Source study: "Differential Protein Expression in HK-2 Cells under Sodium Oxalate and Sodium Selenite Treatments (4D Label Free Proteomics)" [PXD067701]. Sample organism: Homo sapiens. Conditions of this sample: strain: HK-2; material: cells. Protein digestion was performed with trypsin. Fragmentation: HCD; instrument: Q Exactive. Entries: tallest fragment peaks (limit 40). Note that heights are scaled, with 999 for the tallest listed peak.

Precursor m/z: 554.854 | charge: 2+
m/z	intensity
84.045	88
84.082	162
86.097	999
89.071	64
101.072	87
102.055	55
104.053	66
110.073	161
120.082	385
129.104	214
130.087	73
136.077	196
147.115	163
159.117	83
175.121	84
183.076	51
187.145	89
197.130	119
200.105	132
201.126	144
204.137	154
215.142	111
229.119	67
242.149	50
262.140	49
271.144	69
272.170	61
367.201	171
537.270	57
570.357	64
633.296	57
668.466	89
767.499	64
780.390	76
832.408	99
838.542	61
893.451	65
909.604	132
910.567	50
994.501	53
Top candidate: AQAAVLAVLPR (confidence 0.98)
Molecular formula: C50H89N15O13
Intensity explained: 38%
Bonds covered: 6 of 10
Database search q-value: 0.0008
Protein: Probable rRNA-processing protein EBP2 (EBNA1BP2, Q99848)
Species: Homo sapiens
Specificity: one end was not made by the enzyme
Order taken from the database: A1-Q2, L6-L9
Fragment ions:
84.045	88	imm. Q-NH3
84.082	162	n/a
86.097	999	imm. L/I
89.071	64	n/a
101.072	87	imm. Q
102.055	55	n/a
104.053	66	n/a
110.073	161	n/a
120.082	385	n/a
129.104	214	n/a
130.087	73	n/a
136.077	196	n/a
147.115	163	n/a
159.117	83	n/a
175.121	84	y1
183.076	51	b2-NH3
187.145	89	n/a
197.130	119	n/a
200.105	132	b2
201.126	144	n/a
204.137	154	n/a
215.142	111	n/a
229.119	67	n/a
242.149	50	n/a
262.140	49	n/a
271.144	69	b3
272.170	61	y2
367.201	171	n/a
537.270	57	n/a
570.357	64	n/a
633.296	57	n/a
668.466	89	y6
767.499	64	y7
780.390	76	n/a
832.408	99	n/a
838.542	61	y8
893.451	65	n/a
909.604	132	y9
910.567	50	n/a
994.501	53	n/a